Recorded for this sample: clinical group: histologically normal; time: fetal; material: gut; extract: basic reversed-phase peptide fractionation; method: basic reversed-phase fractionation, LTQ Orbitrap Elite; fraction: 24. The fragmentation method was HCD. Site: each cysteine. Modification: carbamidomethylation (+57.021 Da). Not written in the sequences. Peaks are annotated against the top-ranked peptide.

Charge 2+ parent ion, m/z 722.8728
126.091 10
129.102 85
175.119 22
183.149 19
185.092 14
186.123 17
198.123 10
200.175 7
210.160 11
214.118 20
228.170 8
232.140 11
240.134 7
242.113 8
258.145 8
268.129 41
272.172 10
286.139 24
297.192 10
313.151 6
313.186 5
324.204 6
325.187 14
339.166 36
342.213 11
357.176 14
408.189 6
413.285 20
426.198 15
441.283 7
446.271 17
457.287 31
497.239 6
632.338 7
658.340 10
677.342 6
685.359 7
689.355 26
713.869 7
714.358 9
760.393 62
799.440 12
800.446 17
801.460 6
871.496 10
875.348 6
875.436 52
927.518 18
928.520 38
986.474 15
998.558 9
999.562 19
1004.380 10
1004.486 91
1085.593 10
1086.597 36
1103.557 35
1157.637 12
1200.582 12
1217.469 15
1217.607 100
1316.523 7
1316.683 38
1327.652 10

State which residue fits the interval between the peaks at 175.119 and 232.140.
gap=57.021; residue=glycine (G); residue mass=57.021

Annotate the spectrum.
175.12 y1, 232.14 y2, 446.27 y4, 632.34 y6, 689.36 y7, 760.39 y8, 228.17 b2, 342.21 b3, 441.28 b4, 210.16 b2-H2O, 324.20 b3-H2O, 325.19 b3-NH3, 200.18 a2, 413.29 a4, 713.87 parent-H2O(2+), 714.36 parent-NH3(2+), 313.19 VNV internal

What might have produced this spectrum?
KVNVEDAGGETLGR
P(correct): 99%

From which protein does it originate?
Hemoglobin subunit gamma-2 (HBG2, P69892), residues 18 to 31 (not unique: other genes encoding it, 1).

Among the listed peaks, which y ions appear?
y1, y2, y4, y6, y7 and y8.

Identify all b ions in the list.
b2, b3 and b4.

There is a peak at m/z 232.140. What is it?
m/z: 232.140 | Ion: y2 | Description: the last 2 residues (GR), charge 1+